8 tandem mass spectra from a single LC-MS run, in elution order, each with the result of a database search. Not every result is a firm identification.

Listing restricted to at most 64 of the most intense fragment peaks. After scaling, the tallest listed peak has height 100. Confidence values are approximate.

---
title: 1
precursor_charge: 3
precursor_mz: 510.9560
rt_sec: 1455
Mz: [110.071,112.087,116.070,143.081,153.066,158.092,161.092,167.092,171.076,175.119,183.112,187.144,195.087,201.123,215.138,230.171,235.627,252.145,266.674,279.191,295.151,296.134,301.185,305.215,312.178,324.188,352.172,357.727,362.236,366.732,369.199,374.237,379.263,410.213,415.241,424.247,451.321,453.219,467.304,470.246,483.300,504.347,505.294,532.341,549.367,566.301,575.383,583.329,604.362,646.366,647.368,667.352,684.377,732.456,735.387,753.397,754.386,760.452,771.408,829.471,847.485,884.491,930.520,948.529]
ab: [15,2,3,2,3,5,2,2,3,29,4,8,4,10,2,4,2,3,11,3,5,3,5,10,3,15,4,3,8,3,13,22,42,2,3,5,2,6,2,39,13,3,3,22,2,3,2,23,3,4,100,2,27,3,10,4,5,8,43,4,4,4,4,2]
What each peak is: 110.071: imm(H) | 112.087: imm(R-NH3) | 158.092: y1-NH3 | 167.092: int GH-CO | 175.119: y1 | 183.112: int IS-H2O | 187.144: int TI-CO | 195.087: int GH | 201.123: int IS | 215.138: int TI | 235.627: y4++ | 266.674: b2++ | 295.151: y2-NH3 | 296.134: int TGH | 305.215: cleaved tag | 312.178: y2 | 324.188: b3++ | 352.172: y3-NH3 | 362.236: b1 | 369.199: y3 | 415.241: b5-H2O++ | 424.247: b5++ | 453.219: y4-NH3 | 470.246: y4 | 504.347: a2 | 532.341: b2 | 566.301: y5-NH3 | 583.329: y5 | 647.368: b3 | 667.352: y6-NH3 | 684.377: y6 | 732.456: a4 | 753.397: y7-H2O | 754.386: y7-NH3 | 760.452: b4 | 771.408: y7 | 829.471: b5-H2O | 847.485: b5 | 884.491: y8 | 930.520: b6-H2O | 948.529: b6
Putative IDs:
1) [TMTpro]-GK[Acetyl]DISTITGHR, probability 0.90
Cleavages seen: 10 of 10
Taxon: Homo sapiens
Observed mass: 1529.846 Da

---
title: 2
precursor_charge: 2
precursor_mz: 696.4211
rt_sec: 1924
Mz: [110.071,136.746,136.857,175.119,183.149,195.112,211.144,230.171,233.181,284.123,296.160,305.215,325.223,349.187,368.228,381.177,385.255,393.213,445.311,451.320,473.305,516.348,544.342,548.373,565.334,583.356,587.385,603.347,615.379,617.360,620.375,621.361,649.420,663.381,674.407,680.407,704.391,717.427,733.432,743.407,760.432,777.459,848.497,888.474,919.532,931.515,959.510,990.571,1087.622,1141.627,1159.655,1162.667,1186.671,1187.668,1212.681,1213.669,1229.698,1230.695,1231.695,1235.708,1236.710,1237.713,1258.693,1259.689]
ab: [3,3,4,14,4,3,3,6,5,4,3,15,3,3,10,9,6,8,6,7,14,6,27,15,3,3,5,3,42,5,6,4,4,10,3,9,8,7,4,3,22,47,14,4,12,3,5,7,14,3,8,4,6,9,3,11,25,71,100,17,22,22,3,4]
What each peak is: 175.119: y1 | 296.160: int PPT | 305.215: cleaved tag | 368.228: y3-NH3 | 385.255: y3 | 393.213: int PPPT | 445.311: a2 | 473.305: b2 | 516.348: a3 | 544.342: b3 | 583.356: y5 | 587.385: a4 | 603.347: int PPPTPL | 615.379: b4 | 663.381: y6-NH3 | 680.407: y6 | 760.432: y7-NH3 | 777.459: y7 | 848.497: y8 | 919.532: y9 | 990.571: y10
Putative IDs:
1) [TMTpro]-PAAAPPPTPLR, probability 0.99
Cleavages seen: 8 of 10
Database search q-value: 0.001
Taxon: Homo sapiens
Observed mass: 1390.828 Da

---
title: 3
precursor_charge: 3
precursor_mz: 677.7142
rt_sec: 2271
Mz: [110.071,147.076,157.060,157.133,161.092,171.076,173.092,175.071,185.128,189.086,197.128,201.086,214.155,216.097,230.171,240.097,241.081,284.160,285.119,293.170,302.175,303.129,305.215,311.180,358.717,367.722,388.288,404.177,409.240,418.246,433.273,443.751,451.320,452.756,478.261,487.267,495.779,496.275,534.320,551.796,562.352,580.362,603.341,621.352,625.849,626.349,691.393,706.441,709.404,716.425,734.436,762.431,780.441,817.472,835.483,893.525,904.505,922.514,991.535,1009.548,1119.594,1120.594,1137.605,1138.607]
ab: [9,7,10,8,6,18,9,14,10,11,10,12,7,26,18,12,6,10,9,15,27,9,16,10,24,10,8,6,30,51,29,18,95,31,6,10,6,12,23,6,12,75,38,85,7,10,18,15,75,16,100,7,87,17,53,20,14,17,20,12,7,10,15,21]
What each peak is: 147.076: int SS-CO | 157.060: int SS-H2O | 157.133: int LA-CO | 161.092: int TS-CO | 171.076: int TS-H2O | 173.092: int AE-CO | 175.071: int SS | 185.128: int LA | 189.086: int TS | 201.086: int AE | 216.097: int SQ | 285.119: int SSQ-H2O | 303.129: int SSQ | 305.215: cleaved tag | 404.177: int TSSQ | 433.273: b1 | 451.320: y1 | 534.320: b2 | 562.352: y2-H2O | 580.362: y2 | 603.341: b3-H2O | 621.352: b3 | 691.393: y3-H2O | 706.441: a4 | 709.404: y3 | 716.425: b4-H2O | 734.436: b4 | 762.431: y4-H2O | 780.441: y4 | 817.472: b5-H2O | 835.483: b5 | 893.525: y5 | 904.505: b6-H2O | 922.514: b6 | 991.535: b7-H2O | 1009.548: b7 | 1119.594: b8-H2O | 1120.594: b8-H2O M+1 | 1137.605: b8 | 1138.607: b8 M+1
Putative IDs:
1) [TMTpro]-QTSLTSSQLAEEK[TMTpro] at M+1, probability 0.99
Cleavages seen: 12 of 12
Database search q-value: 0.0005
Taxon: Homo sapiens
Observed mass: 2030.121 Da (M+1 peak)

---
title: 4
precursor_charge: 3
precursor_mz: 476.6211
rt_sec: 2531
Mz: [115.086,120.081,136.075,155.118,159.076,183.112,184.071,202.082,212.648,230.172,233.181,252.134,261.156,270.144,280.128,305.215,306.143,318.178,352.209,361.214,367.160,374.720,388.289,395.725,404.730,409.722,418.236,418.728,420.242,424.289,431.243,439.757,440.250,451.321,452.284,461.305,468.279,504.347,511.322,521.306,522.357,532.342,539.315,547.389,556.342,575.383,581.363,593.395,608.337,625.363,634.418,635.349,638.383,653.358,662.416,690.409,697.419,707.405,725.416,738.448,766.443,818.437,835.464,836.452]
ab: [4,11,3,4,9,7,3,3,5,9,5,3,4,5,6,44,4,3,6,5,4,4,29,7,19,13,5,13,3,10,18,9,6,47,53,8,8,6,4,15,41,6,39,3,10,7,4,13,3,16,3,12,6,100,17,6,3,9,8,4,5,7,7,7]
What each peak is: nothing assigned
Putative IDs: no peptide assigned
Observed mass: 1426.841 Da

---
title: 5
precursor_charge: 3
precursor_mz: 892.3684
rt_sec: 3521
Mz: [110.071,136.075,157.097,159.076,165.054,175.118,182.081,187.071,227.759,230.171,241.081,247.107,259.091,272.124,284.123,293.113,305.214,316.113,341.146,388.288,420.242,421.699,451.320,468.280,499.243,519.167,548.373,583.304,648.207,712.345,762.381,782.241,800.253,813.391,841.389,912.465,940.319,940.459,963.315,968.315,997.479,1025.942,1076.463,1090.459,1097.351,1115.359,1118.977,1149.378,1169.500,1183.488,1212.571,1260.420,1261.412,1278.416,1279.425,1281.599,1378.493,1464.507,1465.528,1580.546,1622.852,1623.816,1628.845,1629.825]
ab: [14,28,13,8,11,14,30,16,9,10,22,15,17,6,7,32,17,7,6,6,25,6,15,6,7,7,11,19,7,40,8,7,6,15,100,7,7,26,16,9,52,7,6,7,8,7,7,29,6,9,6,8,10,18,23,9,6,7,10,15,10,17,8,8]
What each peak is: 136.075: imm(Y) | 157.097: int VG | 159.076: int EG-CO | 182.081: y1 | 187.071: int EG | 241.081: int EE-H2O | 259.091: int EE | 272.124: int GVD | 293.113: y2-H2O | 305.214: cleaved tag | 316.113: int EGE | 420.242: b1 | 519.167: y4 | 583.304: b2 | 648.207: y5 | 712.345: b3 | 813.391: a4 | 841.389: b4 | 912.465: a5 | 940.459: b5 | 963.315: y8 | 997.479: b6 | 1149.378: y10 | 1260.420: y11-H2O | 1278.416: y11 | 1279.425: y11 M+1 | 1464.507: y13
Putative IDs:
1) [TMTpro]-DYEEVGVDSVEGEGEEEGEEY, carrying a sodium ion in place of a proton (+21.982 Da) at an undetermined site, probability 0.90
Observed mass: 2674.083 Da

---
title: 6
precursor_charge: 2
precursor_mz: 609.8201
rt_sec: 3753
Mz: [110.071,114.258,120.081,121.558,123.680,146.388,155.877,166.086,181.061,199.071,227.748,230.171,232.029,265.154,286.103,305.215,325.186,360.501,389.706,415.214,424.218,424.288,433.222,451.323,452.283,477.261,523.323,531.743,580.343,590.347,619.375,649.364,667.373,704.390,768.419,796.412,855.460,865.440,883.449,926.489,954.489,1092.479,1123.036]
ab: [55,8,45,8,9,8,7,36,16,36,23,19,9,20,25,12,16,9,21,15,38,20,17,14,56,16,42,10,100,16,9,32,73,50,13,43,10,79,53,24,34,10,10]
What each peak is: 120.081: imm(F) | 166.086: y1 | 265.154: y2 | 305.215: cleaved tag | 424.288: a1 | 452.283: b1 | 523.323: b2 | 580.343: b3 | 649.364: b4-H2O | 667.373: b4 | 768.419: a5 | 796.412: b5 | 855.460: a6 | 865.440: b6-H2O | 883.449: b6 | 926.489: a7 | 954.489: b7
Putative IDs:
1) [TMTpro]-FAGSESAVF, probability 0.99
Cleavages seen: 8 of 8
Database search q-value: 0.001
Taxon: Homo sapiens
Observed mass: 1217.626 Da

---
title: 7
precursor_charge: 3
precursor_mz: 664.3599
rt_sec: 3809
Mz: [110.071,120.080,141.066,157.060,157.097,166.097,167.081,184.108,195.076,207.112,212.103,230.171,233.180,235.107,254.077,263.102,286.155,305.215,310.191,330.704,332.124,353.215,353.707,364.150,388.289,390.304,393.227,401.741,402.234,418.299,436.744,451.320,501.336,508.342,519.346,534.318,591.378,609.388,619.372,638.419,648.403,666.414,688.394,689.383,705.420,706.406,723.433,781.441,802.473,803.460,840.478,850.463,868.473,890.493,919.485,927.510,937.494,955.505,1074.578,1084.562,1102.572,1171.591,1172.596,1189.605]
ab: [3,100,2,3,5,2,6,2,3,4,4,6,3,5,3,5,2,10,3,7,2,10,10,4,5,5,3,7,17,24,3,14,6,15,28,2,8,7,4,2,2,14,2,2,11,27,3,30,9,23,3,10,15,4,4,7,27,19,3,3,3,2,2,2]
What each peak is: nothing assigned
Putative IDs: no reliable match
Observed mass: 1990.058 Da

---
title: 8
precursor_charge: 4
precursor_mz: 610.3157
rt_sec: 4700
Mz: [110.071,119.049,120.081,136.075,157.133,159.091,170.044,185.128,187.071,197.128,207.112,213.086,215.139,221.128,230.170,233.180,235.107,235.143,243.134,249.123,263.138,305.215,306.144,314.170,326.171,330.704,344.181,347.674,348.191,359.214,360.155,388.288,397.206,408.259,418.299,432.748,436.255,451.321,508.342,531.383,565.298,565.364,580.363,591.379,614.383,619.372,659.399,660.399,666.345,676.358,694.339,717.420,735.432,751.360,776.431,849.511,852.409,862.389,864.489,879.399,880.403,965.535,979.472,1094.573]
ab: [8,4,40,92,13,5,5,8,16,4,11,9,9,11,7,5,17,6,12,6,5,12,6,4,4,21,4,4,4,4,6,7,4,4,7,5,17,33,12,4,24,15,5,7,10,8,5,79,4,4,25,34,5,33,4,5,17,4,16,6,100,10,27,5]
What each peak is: 120.081: imm(F) | 136.075: imm(Y) | 157.133: int AI-CO | 185.128: int AI | 187.071: int EG | 207.112: int YA-CO | 215.139: int IE-CO | 221.128: int TF-CO | 235.107: int YA | 235.143: int VY-CO | 243.134: int IE | 249.123: int TF | 263.138: int VY | 305.215: cleaved tag | 306.144: int TFG | 314.170: int AIE | 326.171: int IET-H2O | 330.704: y4-H2O++ | 344.181: int IET | 348.191: int YAI | 359.214: y5-H2O++ | 408.259: a1 | 432.748: y6-H2O++ | 436.255: b1 | 451.321: y1 | 508.342: y2 | 565.298: b2 | 591.379: y3 | 660.399: y4-H2O | 666.345: a3 | 694.339: b3 | 717.420: y5-H2O | 735.432: y5 | 751.360: b4 | 852.409: a5 | 862.389: b5-H2O | 864.489: y6-H2O | 880.403: b5 | 965.535: y7-H2O | 979.472: b6 | 1094.573: y8-H2O
Putative IDs:
1) [TMTpro]-MEEGEVYAIETFGST[Dehydrated]GK[TMTpro], probability 0.80
2) [TMTpro]-MEEGEVYAIETFGS[Dehydrated]TGK[TMTpro], probability 0.05
Taxon: Homo sapiens
Observed mass: 2437.234 Da

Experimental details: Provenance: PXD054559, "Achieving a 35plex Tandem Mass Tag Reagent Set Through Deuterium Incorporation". The sample originates from Homo sapiens. Enzymatic digestion was performed using trypsin. Acquired with HCD fragmentation.